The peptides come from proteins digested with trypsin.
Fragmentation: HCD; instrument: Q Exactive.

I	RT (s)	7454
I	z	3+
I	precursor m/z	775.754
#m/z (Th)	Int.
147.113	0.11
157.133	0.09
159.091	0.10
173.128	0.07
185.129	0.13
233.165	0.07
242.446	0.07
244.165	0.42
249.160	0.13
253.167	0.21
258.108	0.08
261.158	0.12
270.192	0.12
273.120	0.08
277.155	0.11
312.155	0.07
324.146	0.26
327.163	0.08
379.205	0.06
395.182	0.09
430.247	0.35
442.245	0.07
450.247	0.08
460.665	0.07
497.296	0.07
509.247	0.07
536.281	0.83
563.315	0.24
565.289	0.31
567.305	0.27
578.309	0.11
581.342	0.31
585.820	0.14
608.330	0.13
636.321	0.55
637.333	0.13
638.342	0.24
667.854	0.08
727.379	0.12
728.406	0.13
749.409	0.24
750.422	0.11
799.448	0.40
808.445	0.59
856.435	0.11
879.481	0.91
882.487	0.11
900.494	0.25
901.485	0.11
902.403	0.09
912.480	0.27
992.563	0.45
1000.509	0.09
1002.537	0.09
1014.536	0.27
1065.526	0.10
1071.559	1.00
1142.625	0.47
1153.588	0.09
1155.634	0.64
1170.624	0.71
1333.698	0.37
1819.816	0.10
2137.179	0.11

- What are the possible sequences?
  1. LRPVDFATNGVYLAGLAHWPK - 99%

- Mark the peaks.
  y1 at 147.113, LA-CO internal at 157.133, immonium W at 159.091, LA internal at 185.129, y2 at 244.165, YL-CO internal at 249.160, b2-NH3 at 253.167, b2 at 270.192, TNG internal at 273.120, YL internal at 277.155, PVD internal at 312.155, HW internal at 324.146, AHW internal at 395.182, y3 at 430.247, b10++ at 536.281, y4 at 567.305, y10++ at 578.309, b5 at 581.342, b11++ at 585.820, y5 at 638.342, b6 at 728.406, b7 at 799.448, y7 at 808.445, y8 at 879.481, b8-H2O at 882.487, b8 at 900.494, y9 at 992.563, b9 at 1014.536, b10 at 1071.559, a11 at 1142.625, b11-NH3 at 1153.588, y10 at 1155.634, b11 at 1170.624, b12 at 1333.698

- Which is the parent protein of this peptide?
  CoB--CoM heterodisulfide reductase iron-sulfur subunit A (MMINT_04810, R9T911, Methanomassiliicoccus intestinalis), residues 875 to 895 (not unique: other genes encoding it, 1).